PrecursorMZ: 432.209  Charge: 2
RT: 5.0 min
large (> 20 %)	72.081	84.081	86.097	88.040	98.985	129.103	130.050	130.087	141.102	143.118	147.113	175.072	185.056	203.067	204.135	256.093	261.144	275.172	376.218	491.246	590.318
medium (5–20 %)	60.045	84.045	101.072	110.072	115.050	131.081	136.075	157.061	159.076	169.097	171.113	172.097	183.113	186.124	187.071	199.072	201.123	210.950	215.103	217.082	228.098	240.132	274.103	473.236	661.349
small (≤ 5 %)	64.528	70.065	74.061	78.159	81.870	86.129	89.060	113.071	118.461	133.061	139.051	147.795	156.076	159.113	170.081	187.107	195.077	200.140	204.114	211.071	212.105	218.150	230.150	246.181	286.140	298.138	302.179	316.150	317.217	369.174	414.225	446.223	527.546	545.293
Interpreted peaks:
- immonium S, 60.05
- immonium V, 72.08
- immonium T, 74.06
- immonium K-NH3, 84.08
- a1, 88.04
- y1-H2O, 129.10
- y1-NH3, 130.09
- int. SA-CO, 131.08
- int. AV-CO, 143.12
- y1, 147.11
- int. SA, 159.08
- int. AV, 171.11
- a2, 175.07
- b2-H2O, 185.06
- y2-H2O, 200.14
- y2-NH3, 201.12
- b2, 203.07
- y2, 218.15
- b3-H2O, 256.09
- b3, 274.10
- y4-H2O, 473.24
- y4, 491.25
- y5, 590.32
- y6, 661.35
Best match: DSAVD[+57.0215]TAK
P(correct): 20%
Other candidates: DSAVDTAK[+57.0215] 15%
These differ only in where the modification sits.

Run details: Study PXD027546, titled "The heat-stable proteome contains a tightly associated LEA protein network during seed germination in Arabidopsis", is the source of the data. Sample source (organism): Arabidopsis thaliana. Experimental condition: strain: Col-0; genotype: wild type; extract: heat-stable protein fraction. Protease used: trypsin. Run on Q Exactive HF, fragmented with HCD.